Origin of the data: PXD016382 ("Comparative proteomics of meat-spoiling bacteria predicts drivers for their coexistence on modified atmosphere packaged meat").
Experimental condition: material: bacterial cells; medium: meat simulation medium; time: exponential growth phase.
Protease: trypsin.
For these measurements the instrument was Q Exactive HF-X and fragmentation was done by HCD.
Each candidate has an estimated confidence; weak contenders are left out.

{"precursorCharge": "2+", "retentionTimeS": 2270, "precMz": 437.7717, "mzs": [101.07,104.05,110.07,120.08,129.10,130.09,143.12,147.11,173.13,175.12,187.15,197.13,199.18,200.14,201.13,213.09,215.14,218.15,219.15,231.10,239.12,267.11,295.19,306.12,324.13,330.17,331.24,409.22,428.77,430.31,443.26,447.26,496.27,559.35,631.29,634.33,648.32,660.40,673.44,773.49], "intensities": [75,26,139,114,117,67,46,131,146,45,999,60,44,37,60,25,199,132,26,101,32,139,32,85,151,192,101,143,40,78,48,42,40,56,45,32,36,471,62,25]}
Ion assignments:
y1 147.11
y2 218.15
y3 331.24
y4 430.31
y5 559.35
y6 660.40
y7 773.49
b2 215.14
y1-H2O 129.10
y1-NH3 130.09
y2-H2O 200.14
y2-NH3 201.13
b2-H2O 197.13
a2 187.15
precursor-H2O++ 428.77
int(TE-H2O) 213.09
int(TE) 231.10
int(TEV) 330.17
int(LTEV) 443.26
Peptide matches:
#1 TLTEVIAK | confident
PTMs: none; Share of listed intensity explained: 66%; Bonds covered: 7 of 7; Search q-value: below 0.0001; Neutral mass: 873.529 Da; Order not fixed by the main ion series: none